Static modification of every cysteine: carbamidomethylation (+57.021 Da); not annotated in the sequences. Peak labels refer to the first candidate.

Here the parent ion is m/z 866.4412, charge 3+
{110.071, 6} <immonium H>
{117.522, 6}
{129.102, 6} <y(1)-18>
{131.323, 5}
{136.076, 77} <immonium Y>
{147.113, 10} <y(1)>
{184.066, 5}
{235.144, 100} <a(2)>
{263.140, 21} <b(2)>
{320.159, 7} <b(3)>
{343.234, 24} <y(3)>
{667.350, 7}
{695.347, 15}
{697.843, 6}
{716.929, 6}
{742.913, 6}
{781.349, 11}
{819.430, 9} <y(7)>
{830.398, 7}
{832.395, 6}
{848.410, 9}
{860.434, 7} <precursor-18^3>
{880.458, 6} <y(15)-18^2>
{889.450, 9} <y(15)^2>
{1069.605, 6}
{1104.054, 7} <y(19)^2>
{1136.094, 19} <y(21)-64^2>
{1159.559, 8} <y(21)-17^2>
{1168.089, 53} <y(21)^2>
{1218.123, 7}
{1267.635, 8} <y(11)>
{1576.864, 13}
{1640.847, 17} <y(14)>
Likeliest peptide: YVGATTNIHPYLSTM(ox)INYAQPVK
Estimated confidence: very likely
PTMs: oxidation on M15
Calculated monoisotopic mass: 2596.2996 Da
Error: +0.9 ppm
Explained intensity: 77%
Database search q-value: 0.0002
Order taken from the database: Y1-V2, T5-I8, P10-L12, S13-I16, N17-Q20, P21-V22

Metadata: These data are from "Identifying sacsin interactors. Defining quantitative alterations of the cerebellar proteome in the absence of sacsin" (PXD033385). The study covers Homo sapiens and Mus musculus. Conditions of this sample: strain: C57BL/6; material: cerebellum; genotype: Sacs knockout; extract: whole tissue lysate (8 M urea); method: Orbitrap Exploris 480. For digestion, trypsin was used. Fragment ions were generated by HCD.